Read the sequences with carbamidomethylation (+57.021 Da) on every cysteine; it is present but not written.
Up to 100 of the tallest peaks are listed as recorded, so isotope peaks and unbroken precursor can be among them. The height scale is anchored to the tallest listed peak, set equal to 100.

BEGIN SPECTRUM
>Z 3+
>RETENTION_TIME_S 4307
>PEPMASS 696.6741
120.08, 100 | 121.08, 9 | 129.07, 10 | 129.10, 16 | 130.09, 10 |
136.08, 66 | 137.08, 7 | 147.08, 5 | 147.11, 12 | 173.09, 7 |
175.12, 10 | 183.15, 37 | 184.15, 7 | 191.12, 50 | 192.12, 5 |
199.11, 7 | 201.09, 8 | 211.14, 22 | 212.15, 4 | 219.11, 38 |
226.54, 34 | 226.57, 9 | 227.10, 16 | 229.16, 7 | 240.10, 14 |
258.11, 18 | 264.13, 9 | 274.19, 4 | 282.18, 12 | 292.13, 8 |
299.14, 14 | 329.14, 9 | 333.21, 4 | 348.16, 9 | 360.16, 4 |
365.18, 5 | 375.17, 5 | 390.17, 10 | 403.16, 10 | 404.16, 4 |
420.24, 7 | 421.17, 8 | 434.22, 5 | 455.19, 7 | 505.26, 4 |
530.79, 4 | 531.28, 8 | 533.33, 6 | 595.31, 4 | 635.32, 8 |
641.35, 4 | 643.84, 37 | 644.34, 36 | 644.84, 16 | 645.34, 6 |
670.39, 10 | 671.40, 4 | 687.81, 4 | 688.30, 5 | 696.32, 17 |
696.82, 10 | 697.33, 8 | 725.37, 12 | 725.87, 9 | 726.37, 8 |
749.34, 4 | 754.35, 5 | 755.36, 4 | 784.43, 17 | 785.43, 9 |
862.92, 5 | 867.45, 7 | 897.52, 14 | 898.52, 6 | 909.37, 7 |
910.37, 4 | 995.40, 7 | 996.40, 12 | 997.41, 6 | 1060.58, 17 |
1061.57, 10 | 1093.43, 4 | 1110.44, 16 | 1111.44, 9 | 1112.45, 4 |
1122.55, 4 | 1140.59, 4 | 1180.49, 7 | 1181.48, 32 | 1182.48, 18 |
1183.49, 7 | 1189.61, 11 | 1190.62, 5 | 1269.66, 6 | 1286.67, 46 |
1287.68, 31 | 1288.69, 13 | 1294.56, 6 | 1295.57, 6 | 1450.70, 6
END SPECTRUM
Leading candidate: FAEQYYPEYLNHLSSVK (secure)
Precursor error: +0.2 ppm
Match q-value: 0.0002
Protein: 4Fe-4S dicluster domain-containing protein (CBS1_01710, A0ABX5QQC3)
Location: 302-318
Organism: Fervidobacterium changbaicum
Precursor neutral mass: 2087.000 Da
Order taken from the database: F1-A2, Q4-Y5, S15-V16
What each peak is:
147.11 → y1 +K
333.21 → y3 +SV
420.24 → y4 +S
533.33 → y5 +L
670.39 → y6 +H
784.43 → y7 +N
897.52 → y8 +L
1060.58 → y9 +Y
530.79 → y9++
1189.61 → y10 +E
595.31 → y10++
1286.67 → y11 +P
643.84 → y11++
725.37 → y12++ +Y
219.11 → b2 +FA
348.16 → b3 +E
129.10 → y1-H2O
130.09 → y1-NH3
229.16 → y2-NH3
1269.66 → y11-NH3
635.32 → y11-NH3++
191.12 → a2
173.09 → AE-CO internal
199.11 → PE-CO internal
201.09 → AE internal
227.10 → PE internal
240.10 → EQ-H2O internal
258.11 → EQ internal
264.13 → QY-CO internal
292.13 → QY internal
329.14 → AEQ internal
390.17 → YPE internal
403.16 → EQY-H2O internal
421.17 → EQY internal
455.19 → QYY internal
754.35 → PEYLNH internal
120.08 → immonium F
136.08 → immonium Y
121.08 → immonium F iso1
137.08 → immonium Y iso1
192.12 → a2 iso1
644.34 → y11++ iso1
644.84 → y11++ iso2
671.40 → y6 iso1
725.87 → y12++ iso1
726.37 → y12++ iso2
755.36 → PEYLNH internal iso1
785.43 → y7 iso1
898.52 → y8 iso1
1190.62 → y10 iso1
1287.68 → y11 iso1
1288.69 → y11 iso2

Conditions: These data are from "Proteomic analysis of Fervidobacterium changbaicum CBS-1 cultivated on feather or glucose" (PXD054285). Organism of origin: Fervidobacterium changbaicum. Recorded for this sample: strain: CBS-1; genome: CP026721. Digested with trypsin. Mass spectrometer: Orbitrap Exploris 480.